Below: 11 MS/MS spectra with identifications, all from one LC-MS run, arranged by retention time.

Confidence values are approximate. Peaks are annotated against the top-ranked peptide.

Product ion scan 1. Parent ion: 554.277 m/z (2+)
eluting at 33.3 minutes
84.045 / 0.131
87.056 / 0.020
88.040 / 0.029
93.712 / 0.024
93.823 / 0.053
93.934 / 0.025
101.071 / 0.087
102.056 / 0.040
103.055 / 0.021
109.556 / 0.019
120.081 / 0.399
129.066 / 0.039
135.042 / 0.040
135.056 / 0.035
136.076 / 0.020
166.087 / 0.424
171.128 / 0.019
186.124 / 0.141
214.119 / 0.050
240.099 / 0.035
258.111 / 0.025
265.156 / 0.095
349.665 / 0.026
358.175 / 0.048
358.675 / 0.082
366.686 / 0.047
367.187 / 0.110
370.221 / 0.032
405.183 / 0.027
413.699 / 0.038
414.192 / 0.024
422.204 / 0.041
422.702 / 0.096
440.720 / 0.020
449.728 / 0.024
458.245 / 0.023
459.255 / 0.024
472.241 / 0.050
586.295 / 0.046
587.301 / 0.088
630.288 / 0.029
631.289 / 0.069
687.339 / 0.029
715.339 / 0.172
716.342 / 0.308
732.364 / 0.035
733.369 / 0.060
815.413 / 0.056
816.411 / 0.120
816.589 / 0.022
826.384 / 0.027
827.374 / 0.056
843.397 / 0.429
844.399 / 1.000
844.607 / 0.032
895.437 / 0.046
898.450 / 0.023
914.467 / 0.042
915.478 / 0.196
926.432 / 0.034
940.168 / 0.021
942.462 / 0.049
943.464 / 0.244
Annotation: {"84.045": "imm. E-H2O", "87.056": "a1", "101.071": "imm. Q", "102.056": "imm. E", "120.081": "imm. F", "166.087": "y1", "186.124": "a2", "214.119": "b2", "265.156": "y2", "358.175": "b6++", "370.221": "b3", "422.204": "b7++", "586.295": "b5", "715.339": "b6", "843.397": "b7", "914.467": "a8", "942.462": "b8"}
Assignment: NVRSEEQVF
Probability: 98%

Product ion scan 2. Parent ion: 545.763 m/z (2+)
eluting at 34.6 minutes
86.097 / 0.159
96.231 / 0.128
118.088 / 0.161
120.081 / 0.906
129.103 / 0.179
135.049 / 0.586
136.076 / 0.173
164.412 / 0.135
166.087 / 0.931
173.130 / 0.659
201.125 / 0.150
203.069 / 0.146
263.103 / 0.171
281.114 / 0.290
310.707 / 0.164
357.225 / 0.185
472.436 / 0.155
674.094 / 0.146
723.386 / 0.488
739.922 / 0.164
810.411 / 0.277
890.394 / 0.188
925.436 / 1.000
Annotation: {"120.081": "imm. F", "166.087": "y1", "173.130": "a2", "201.125": "b2", "263.103": "y2-H2O", "281.114": "y2", "357.225": "b3", "723.386": "b7", "810.411": "b8", "890.394": "y8", "925.436": "b9"}
Assignment: TVRGPPDSDF
Probability: 98%

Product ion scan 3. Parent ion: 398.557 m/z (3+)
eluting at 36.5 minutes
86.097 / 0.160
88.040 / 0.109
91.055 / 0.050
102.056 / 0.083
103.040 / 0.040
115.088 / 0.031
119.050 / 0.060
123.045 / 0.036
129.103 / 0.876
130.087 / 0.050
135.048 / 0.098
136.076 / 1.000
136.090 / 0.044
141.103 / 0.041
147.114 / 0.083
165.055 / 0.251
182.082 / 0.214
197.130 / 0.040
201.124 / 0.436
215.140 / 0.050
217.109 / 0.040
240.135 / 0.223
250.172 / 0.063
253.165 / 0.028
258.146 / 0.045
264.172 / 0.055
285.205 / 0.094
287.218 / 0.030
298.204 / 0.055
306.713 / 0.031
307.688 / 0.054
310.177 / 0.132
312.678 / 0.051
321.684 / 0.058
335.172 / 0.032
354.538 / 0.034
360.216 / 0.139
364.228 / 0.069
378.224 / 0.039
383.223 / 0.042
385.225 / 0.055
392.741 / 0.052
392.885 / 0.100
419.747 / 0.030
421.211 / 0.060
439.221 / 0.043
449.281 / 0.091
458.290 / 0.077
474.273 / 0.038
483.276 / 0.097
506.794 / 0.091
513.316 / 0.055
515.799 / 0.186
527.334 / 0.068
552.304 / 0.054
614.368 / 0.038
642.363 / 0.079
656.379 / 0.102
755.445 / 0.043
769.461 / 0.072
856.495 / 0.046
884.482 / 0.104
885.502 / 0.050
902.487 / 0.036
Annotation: {"86.097": "imm. L/I", "88.040": "a1", "102.056": "imm. E", "136.076": "imm. Y", "182.082": "y1", "201.124": "a2", "240.135": "int(KE-H2O)", "258.146": "int(KE)", "285.205": "int(RK)", "310.177": "y2", "312.678": "b5-H2O++", "321.684": "b5++", "360.216": "y8+++", "378.224": "b6++", "385.225": "b3", "392.885": "parent-NH3+++", "421.211": "y3-H2O", "439.221": "y3", "474.273": "y7-H2O++", "483.276": "y7++", "506.794": "b8++", "513.316": "b4", "527.334": "int(IRKE)", "552.304": "y4", "614.368": "a5", "642.363": "b5", "755.445": "b6", "856.495": "a7", "884.482": "b7"}
Assignment: DIRKELEKY
Probability: 99%

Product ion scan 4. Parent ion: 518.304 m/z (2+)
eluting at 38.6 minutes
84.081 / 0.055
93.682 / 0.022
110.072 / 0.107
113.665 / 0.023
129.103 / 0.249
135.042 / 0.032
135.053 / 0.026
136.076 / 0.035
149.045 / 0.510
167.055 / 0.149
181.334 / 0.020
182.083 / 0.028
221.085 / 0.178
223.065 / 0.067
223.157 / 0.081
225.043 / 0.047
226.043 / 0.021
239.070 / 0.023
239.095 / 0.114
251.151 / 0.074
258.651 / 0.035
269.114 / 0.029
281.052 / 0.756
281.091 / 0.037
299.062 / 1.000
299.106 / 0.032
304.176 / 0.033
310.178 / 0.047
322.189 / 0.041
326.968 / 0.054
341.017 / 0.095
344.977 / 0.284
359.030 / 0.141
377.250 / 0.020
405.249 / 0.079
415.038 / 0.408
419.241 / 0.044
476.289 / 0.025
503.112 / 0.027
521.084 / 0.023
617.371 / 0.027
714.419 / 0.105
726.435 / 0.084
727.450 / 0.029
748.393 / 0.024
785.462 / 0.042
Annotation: {"84.081": "imm. K-NH3", "110.072": "imm. H", "136.076": "imm. Y", "182.083": "y1", "223.157": "a2", "251.151": "b2", "258.651": "b5++", "304.176": "b3-H2O", "310.178": "y2", "322.189": "b3", "405.249": "y3-H2O", "419.241": "b4", "617.371": "y5", "714.419": "y6", "726.435": "b7", "785.462": "y7"}
Assignment: HLAPPPLKY
Probability: 90%

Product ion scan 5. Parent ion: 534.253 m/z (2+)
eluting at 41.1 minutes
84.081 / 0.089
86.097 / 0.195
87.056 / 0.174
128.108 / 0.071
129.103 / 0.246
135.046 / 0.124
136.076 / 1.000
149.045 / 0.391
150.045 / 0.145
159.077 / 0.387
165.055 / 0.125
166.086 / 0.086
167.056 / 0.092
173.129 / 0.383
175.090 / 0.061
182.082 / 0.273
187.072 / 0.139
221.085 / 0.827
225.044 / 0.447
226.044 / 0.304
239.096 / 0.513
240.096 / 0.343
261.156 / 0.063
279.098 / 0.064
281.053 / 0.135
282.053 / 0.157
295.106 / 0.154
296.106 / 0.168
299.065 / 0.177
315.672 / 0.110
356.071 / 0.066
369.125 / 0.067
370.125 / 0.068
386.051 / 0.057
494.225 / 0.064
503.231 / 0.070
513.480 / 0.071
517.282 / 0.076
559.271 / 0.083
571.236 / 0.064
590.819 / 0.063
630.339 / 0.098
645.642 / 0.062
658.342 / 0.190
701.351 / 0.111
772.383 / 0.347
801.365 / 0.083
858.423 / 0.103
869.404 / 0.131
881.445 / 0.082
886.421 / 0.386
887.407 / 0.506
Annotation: {"86.097": "imm. L/I", "87.056": "imm. N", "136.076": "imm. Y", "159.077": "a2", "182.082": "y1", "187.072": "b2", "279.098": "y2-NH3", "559.271": "b5", "658.342": "b6", "772.383": "b7", "869.404": "b8-NH3", "881.445": "y7", "886.421": "b8"}
Assignment: DALRCVNNY
Probability: 98%

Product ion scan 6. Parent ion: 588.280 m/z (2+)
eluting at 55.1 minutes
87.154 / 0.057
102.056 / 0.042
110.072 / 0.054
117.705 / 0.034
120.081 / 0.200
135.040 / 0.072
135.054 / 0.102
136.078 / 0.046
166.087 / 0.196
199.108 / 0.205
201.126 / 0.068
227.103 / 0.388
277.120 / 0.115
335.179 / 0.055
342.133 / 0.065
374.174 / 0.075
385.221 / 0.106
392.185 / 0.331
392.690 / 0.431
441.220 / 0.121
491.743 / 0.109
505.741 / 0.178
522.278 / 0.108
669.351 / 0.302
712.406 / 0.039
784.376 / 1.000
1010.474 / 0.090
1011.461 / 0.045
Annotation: {"102.056": "imm. E", "110.072": "imm. H", "120.081": "imm. F", "166.087": "y1", "199.108": "int(PE-CO)", "201.126": "a2", "227.103": "int(PE)", "277.120": "y2-H2O", "335.179": "b5++", "342.133": "int(DPE)", "374.174": "y3-H2O", "385.221": "b3", "392.185": "y3", "392.690": "b6++", "441.220": "b7++", "505.741": "b8++", "522.278": "b4", "669.351": "b5", "784.376": "b6", "1010.474": "b8"}
Assignment: DLRHFDPEF
Probability: 99%

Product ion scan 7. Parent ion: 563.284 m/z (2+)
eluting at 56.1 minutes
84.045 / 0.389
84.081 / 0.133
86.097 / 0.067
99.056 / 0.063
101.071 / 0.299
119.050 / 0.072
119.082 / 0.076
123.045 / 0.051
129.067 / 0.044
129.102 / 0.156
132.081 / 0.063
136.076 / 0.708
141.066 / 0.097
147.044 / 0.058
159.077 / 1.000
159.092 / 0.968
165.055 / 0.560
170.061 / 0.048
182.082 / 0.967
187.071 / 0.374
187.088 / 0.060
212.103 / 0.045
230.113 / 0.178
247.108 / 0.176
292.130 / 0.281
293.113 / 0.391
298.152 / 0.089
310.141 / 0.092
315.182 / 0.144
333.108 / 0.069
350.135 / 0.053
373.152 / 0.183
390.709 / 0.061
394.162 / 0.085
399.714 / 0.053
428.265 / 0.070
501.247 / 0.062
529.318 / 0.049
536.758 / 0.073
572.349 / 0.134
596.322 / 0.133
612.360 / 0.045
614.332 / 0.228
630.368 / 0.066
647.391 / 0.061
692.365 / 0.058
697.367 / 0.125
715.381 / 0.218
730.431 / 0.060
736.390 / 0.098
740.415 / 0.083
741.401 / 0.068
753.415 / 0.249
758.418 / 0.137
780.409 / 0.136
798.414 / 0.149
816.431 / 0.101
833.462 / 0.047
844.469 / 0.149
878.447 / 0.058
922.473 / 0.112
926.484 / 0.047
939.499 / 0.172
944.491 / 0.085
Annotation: {"84.045": "imm. Q-NH3", "84.081": "imm. K-NH3", "86.097": "imm. L/I", "101.071": "imm. Q", "136.076": "imm. Y", "159.077": "a2", "159.092": "imm. W", "182.082": "y1", "187.071": "b2", "212.103": "int(TQ-H2O)", "230.113": "int(TQ)", "292.130": "y2-H2O", "293.113": "y2-NH3", "310.141": "y2", "315.182": "int(WK)", "373.152": "b3", "394.162": "y3-NH3", "399.714": "b7-H2O++", "428.265": "int(WKL)", "501.247": "b4", "529.318": "int(WKLT)", "596.322": "b5-H2O", "614.332": "b5", "697.367": "b6-H2O", "715.381": "b6", "736.390": "y6-NH3", "753.415": "y6", "798.414": "b7-H2O", "816.431": "b7", "922.473": "y7-NH3", "926.484": "b8-H2O", "939.499": "y7", "944.491": "b8"}
Assignment: DAWKLTTQY
Probability: 99%

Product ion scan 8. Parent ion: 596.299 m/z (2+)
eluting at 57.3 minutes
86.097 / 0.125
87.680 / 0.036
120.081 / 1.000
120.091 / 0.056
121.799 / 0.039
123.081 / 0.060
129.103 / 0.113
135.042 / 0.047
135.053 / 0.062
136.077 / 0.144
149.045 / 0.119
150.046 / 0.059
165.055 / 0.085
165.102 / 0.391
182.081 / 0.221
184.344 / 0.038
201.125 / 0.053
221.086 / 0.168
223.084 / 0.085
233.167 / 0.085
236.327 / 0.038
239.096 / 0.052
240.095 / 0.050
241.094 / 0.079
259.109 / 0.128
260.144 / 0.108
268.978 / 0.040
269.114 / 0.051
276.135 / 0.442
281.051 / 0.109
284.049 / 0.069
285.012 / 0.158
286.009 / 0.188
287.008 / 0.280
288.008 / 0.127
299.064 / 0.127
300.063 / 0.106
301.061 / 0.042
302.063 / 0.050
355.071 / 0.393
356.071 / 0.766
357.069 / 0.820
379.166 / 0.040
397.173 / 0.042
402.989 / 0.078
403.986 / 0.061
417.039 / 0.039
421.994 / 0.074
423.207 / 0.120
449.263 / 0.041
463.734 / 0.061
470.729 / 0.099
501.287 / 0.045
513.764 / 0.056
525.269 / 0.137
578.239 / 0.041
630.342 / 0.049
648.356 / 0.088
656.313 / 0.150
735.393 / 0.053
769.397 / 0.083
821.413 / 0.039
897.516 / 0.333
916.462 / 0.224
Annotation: {"86.097": "imm. L/I", "120.081": "imm. F", "136.077": "imm. Y", "182.081": "y1", "259.109": "b2-NH3", "269.114": "y2", "276.135": "b2", "379.166": "y3-H2O", "397.173": "y3", "423.207": "b3", "501.287": "int(IMKQ)", "513.764": "y8-H2O++", "525.269": "y4", "656.313": "y5", "769.397": "y6", "916.462": "y7"}
Assignment: FQFIMKQSY
Probability: 99%

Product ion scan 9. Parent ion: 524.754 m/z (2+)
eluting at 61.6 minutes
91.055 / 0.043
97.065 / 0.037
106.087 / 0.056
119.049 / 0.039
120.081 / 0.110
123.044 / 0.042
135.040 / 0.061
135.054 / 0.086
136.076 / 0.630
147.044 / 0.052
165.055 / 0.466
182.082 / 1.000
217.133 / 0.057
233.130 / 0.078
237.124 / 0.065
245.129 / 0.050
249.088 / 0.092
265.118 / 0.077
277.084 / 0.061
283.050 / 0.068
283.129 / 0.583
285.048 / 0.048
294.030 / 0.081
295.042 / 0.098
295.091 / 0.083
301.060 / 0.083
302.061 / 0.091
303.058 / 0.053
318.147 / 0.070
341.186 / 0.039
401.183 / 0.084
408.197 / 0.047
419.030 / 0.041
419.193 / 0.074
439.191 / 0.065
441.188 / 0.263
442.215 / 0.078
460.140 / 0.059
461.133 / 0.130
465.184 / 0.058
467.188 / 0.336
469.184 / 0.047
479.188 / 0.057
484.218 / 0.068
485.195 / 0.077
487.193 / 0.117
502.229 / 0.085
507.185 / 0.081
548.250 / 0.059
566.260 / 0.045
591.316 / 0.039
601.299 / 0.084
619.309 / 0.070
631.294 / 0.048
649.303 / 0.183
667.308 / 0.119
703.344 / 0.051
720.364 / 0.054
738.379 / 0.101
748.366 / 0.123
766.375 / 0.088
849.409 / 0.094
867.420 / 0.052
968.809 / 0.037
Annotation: {"120.081": "imm. F", "136.076": "imm. Y", "182.082": "y1", "217.133": "a2", "245.129": "b2", "265.118": "y2-H2O", "283.129": "y2", "318.147": "int(PYG)", "408.197": "b3", "419.193": "int(PYGT)", "548.250": "b5-H2O", "566.260": "b5", "619.309": "int(PYGTTV)", "649.303": "b6-H2O", "667.308": "b6", "738.379": "a7", "748.366": "b7-H2O", "766.375": "b7", "849.409": "b8-H2O", "867.420": "b8"}
Assignment: FPYGTTVTY
Probability: 99%

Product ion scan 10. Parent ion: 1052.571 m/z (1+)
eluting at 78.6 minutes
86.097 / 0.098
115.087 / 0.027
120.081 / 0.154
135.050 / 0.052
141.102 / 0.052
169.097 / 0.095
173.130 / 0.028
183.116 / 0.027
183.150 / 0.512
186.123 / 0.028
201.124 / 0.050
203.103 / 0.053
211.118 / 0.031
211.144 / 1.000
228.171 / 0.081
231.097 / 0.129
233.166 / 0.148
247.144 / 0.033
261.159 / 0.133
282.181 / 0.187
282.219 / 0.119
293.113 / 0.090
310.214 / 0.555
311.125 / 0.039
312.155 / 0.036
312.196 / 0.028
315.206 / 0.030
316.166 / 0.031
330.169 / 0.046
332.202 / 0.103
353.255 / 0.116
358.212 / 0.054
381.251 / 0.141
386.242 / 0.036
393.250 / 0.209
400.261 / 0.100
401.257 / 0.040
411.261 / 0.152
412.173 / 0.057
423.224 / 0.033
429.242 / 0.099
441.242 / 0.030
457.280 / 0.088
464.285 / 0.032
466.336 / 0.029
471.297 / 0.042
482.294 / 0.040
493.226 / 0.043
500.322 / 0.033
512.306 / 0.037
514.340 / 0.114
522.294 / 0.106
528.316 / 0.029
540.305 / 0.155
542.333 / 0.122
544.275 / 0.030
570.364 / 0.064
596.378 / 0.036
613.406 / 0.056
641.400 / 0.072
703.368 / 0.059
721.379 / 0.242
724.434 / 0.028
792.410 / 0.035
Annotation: {"86.097": "imm. L/I", "120.081": "imm. F", "233.166": "a2", "261.159": "b2", "282.181": "int(LAP)", "293.113": "y2-H2O", "310.214": "int(PLV)", "311.125": "y2", "332.202": "b3", "381.251": "int(APLV)", "401.257": "a4", "411.261": "int(PLVT)", "412.173": "y3", "429.242": "b4", "493.226": "y4-H2O", "514.340": "a5", "540.305": "int(PLVTE)", "542.333": "b5", "613.406": "a6", "641.400": "b6", "703.368": "y6-H2O", "721.379": "y6", "724.434": "b7-H2O", "792.410": "y7"}
Assignment: FLAPLVTEY
Probability: 99%

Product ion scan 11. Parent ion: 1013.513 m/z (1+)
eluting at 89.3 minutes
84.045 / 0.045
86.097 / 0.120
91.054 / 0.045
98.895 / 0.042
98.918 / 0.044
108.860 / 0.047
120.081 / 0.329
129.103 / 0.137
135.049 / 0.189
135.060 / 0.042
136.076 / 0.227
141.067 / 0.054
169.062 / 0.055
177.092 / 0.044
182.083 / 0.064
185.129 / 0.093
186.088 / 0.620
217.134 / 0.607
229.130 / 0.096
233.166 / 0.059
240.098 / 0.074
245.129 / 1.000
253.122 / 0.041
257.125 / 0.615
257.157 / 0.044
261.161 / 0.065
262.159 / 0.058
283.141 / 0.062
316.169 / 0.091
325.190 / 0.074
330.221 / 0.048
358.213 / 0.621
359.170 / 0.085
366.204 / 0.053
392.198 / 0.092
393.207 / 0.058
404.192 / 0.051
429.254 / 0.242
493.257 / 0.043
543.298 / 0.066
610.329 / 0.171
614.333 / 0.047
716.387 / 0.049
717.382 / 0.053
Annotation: {"86.097": "imm. L/I", "120.081": "imm. F", "136.076": "imm. Y", "182.083": "y1", "186.088": "b2", "229.130": "a3", "253.122": "y2", "257.125": "b3", "316.169": "int(AFP)", "358.213": "int(PFL)", "366.204": "y3", "392.198": "int(FPF)", "404.192": "b4", "429.254": "int(PFLA)", "610.329": "y5"}
Assignment: NAAFPFLAY
Probability: 99%

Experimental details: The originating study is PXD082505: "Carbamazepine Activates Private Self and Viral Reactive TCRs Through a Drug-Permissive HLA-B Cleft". Species sampled: Homo sapiens. The study asks whether carbamazepine changes the HLA class I peptide repertoire of risk and non-risk HLA-B alleles, as part of explaining allele- and T-cell receptor-dependent carbamazepine hypersensitivity. Monoallelic 721.221 cells expressing HLA-B*15:02, HLA-B*57:01, HLA-B*58:01 or a B*58:01 T45M/E46A mutant were cultured without drug, with carbamazepine or with abacavir. Their HLA-bound peptides were profiled by immunopeptidomics (MAPPs). Protease digestion: not performed. Mass spectrometer: Orbitrap Fusion. Fragmentation method: HCD.